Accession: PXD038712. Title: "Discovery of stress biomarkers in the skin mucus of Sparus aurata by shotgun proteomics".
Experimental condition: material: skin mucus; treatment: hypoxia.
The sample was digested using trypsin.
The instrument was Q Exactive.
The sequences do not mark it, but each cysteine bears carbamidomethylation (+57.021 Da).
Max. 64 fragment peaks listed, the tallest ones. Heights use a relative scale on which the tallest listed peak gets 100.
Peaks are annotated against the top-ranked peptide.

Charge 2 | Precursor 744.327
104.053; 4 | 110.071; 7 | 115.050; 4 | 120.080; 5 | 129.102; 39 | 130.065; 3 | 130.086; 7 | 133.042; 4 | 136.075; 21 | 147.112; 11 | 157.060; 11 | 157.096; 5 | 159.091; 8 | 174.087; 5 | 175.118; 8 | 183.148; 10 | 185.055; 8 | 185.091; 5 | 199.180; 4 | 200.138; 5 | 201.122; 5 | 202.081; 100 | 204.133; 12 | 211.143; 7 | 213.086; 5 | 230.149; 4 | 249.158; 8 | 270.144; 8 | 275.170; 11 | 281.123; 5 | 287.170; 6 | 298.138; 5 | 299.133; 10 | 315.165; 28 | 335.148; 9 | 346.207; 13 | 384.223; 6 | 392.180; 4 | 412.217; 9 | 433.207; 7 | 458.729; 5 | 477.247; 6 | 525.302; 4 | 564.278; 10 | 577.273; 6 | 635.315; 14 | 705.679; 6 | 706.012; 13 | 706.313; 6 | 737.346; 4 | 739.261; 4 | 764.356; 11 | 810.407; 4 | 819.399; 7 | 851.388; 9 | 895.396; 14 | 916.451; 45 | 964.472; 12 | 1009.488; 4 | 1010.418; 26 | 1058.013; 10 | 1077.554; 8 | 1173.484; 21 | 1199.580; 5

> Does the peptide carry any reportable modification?
No modification to report.

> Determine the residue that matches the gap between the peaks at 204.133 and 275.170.
Taking the difference yields 71.037, in agreement with alanine (A), residue mass 71.037.

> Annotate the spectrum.
y1 +K 147.11
y2 +G 204.13
y3 +A 275.17
y4 +A 346.21
y5 +M 477.25
y6 +S 564.28
y7 +A 635.32
y8 +E 764.36
y9 +M 895.40
y10 +D 1010.42
y11 +Y 1173.48
b2 +SN 202.08
b3 +L 315.17
y1-H2O 129.10
y1-NH3 130.09
b2-NH3 185.06
b3-NH3 298.14
a2 174.09
a3 287.17
int LYD 392.18
immonium M 104.05
immonium Y 136.08

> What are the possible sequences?
SNLYDMEASMAAGK
P(correct): 0.99
Probable second peptide in the scan: IPDLDRNVCTKPLEIECR, 3+, precursor 743.38. Ions: y1 175.12, b2 211.14, y2 335.15, y4 577.27, y5 706.31, y6 819.40, y7 916.45